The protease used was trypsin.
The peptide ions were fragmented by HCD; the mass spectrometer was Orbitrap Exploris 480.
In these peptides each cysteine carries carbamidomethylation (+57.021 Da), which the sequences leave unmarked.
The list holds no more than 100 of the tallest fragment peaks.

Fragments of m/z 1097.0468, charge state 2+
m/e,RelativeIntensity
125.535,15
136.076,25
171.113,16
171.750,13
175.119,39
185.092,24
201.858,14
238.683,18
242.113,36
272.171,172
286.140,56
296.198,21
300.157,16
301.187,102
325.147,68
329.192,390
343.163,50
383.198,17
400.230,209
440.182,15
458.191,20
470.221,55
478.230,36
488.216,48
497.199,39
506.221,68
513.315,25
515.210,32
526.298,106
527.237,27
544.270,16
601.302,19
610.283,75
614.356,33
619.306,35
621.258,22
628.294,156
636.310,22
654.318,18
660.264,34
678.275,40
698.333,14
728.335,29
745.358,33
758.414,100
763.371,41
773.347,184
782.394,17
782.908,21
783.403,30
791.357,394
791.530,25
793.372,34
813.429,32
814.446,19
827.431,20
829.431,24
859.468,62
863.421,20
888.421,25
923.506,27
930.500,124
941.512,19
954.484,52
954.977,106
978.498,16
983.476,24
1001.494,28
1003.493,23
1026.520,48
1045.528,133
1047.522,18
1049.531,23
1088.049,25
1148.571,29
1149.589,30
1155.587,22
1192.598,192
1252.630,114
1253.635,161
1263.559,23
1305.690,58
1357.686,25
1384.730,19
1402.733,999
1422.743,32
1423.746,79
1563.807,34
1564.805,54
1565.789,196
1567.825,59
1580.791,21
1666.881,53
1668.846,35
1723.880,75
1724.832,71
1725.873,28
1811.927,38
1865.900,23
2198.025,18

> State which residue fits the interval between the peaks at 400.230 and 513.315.
For a gap of 113.085, the match is leucine or isoleucine (L/I), with residue mass 113.084.

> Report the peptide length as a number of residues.
It contains 22 residues.

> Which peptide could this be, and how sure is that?
IGDPSGTYPIFDATGSTIAPGR
Confidence: very strong, 99%

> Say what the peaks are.
- Imm-Y, 136.076
- b(2), 171.113
- y(1), 175.119
- PS internal, 185.092
- PSG internal, 242.113
- b(3), 286.140
- y(3), 329.192
- PSGT internal, 343.163
- b(4), 383.198
- y(4), 400.230
- b(5), 470.221
- PSGTY internal, 506.221
- y(5), 513.315
- b(6), 527.237
- b(7)-H2O, 610.283
- y(6), 614.356
- b(7), 628.294
- y(8), 758.414
- b(8)-H2O, 773.347
- y(15)++, 783.403
- b(8), 791.357
- y(9), 859.468
- b(9), 888.421
- y(10), 930.500
- y(19)++, 954.484
- y(19)++ isotope, 954.977
- b(10)-H2O, 983.476
- b(10), 1001.494
- y(20)-NH3++, 1003.493
- y(11), 1045.528
- precursor-H2O++, 1088.049
- b(11), 1148.571
- y(12), 1192.598
- y(13), 1305.690
- y(14)-H2O, 1384.730
- y(14), 1402.733
- y(15), 1565.789
- y(17), 1723.880

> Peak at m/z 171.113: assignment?
mz=171.113; ion=b(2); description=the first 2 residues (IG), charge 1+

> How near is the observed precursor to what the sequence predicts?
A theoretical m/z of 1097.0448 puts the error at +1.9 ppm.